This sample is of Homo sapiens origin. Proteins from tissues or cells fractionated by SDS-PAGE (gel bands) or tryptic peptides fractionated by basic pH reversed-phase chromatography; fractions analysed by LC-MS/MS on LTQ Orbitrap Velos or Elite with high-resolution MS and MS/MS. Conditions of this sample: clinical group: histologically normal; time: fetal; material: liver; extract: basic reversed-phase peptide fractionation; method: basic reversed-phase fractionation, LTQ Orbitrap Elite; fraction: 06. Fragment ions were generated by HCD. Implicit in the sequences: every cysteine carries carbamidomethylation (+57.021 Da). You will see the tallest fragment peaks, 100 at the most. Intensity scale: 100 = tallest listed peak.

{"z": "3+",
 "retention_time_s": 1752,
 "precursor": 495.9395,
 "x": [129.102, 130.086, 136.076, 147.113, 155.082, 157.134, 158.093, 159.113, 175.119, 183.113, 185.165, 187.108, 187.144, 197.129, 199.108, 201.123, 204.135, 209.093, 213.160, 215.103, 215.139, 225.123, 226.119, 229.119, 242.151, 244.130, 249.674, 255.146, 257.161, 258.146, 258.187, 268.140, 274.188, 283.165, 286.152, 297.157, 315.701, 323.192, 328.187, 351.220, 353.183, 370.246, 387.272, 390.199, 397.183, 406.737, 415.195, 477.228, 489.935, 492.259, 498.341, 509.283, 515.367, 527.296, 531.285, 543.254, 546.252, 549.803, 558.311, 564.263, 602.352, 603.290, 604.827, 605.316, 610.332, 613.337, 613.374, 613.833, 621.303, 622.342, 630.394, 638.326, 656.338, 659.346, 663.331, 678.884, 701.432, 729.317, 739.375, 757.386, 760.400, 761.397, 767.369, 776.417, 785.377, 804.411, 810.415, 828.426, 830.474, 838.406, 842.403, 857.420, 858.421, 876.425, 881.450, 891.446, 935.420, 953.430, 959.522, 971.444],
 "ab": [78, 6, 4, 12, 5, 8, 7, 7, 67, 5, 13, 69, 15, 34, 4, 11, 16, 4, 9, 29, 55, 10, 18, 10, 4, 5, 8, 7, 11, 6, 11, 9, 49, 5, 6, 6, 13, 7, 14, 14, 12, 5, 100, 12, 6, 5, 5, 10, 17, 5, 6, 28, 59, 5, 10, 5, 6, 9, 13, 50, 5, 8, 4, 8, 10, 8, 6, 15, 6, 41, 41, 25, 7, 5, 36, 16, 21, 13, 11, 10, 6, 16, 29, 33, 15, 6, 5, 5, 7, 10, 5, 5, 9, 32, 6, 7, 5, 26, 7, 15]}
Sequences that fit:
1) ELQREEADKLVR	99%
Modifications: none; Molecular formula: C62H108N20O22; Monoisotopic mass: 1484.7947 Da; Share of listed intensity explained: 55%; Protein: Heterogeneous nuclear ribonucleoprotein U-like protein 1 (HNRNPUL1, Q9BUJ2); Position in protein: 581-592; Protein's organism: Homo sapiens; Order not shown by the fragments: none
What each peak is: 175.119 [y1+], 274.188 [y2+], 387.272 [y3+], 515.367 [y4+], 258.187 [y4++], 630.394 [y5+], 315.701 [y5++], 701.432 [y6+], 351.220 [y6++], 830.474 [y7+], 959.522 [y8+], 558.311 [y9++], 622.342 [y10++], 678.884 [y11++], 527.296 [b4+], 656.338 [b5+], 785.377 [b6+], 971.444 [b8+], 158.093 [y1-NH3+], 257.161 [y2-NH3+], 370.246 [y3-NH3+], 498.341 [y4-NH3+], 249.674 [y4-NH3++], 613.374 [y5-NH3+], 406.737 [y7-H2O++], 549.803 [y9-NH3++], 613.337 [y10-H2O++], 613.833 [y10-NH3++], 225.123 [b2-H2O+], 353.183 [b3-H2O+], 509.283 [b4-H2O+], 255.146 [b4-H2O++], 638.326 [b5-H2O+], 767.369 [b6-H2O+], 838.406 [b7-H2O+], 953.430 [b8-H2O+], 215.139 [a2+], 757.386 [a6+], 489.935 [parent-H2O+++], 185.165 [int. LV-CO], 213.160 [int. LV], 242.151 [int. LQ], 244.130 [int. DK], 268.140 [int. RE-H2O], 286.152 [int. RE], 397.183 [int. REE-H2O], 415.195 [int. REE], 543.254 [int. QREE]